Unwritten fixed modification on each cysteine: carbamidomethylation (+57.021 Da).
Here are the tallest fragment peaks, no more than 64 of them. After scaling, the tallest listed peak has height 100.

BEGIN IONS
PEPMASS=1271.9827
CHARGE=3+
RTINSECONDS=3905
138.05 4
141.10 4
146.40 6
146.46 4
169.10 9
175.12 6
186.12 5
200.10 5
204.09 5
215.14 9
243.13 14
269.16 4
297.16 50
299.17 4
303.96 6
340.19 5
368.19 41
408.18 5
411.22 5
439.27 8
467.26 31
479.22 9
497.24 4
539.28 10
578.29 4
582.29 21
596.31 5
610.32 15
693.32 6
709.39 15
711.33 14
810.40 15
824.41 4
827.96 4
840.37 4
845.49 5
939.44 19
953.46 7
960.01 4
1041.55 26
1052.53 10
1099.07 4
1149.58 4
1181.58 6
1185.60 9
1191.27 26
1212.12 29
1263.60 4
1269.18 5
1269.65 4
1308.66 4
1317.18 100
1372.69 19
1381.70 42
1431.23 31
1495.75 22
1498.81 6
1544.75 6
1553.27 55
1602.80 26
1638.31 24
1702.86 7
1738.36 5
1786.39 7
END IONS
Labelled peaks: 175.12: y1 +R, 845.49: y7, 1498.81: y13, 827.96: y14++ +R, 960.01: y16++ +YT, 1041.55: y17++ +Y, 1099.07: y18++ +D, 1212.12: y20++ +PE, 1317.18: y22++ +PL, 1381.70: y23++ +E, 1431.23: y24++ +V, 1495.75: y25++ +E, 1553.27: y26++ +D, 1602.80: y27++ +V, 1638.31: y28++ +A, 1786.39: y31++ +PAQ, 1191.27: y31+++, 243.13: b2 +IE, 411.22: b4 +PA, 539.28: b5 +Q, 610.32: b6 +A, 709.39: b7 +V, 824.41: b8 +D, 953.46: b9 +E, 1052.53: b10 +V, 1181.58: b11 +E, 1308.66: y22-NH3++, 1372.69: y23-H2O++, 1544.75: y26-NH3++, 215.14: a2, 141.10: internal PA-CO, 169.10: internal PA, 200.10: internal AQ, 297.16: internal PAQ, 299.17: internal QAV, 368.19: internal PAQA, 467.26: internal PAQAV, 582.29: internal PAQAVD
Sequence: IEPAQAVDEVEPLPEDYYTRPVNLTEVTTLQQR
How sure: 99%
Next best: none in contention
PTMs: none
Formula: C168H265N43O58
Calculated monoisotopic mass: 3812.9109 Da
Explained intensity: 80%
Species: Homo sapiens
Residues whose order the peaks leave open: I1-E2, P3-A4, P12-L13, P14-E15, Y18-T19, P21-E26, V27-Q32

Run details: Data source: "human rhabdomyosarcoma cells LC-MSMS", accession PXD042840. Source species: Homo sapiens. The proteins underwent trypsin digestion. The instrument was Q Exactive HF, and the fragmentation method was HCD.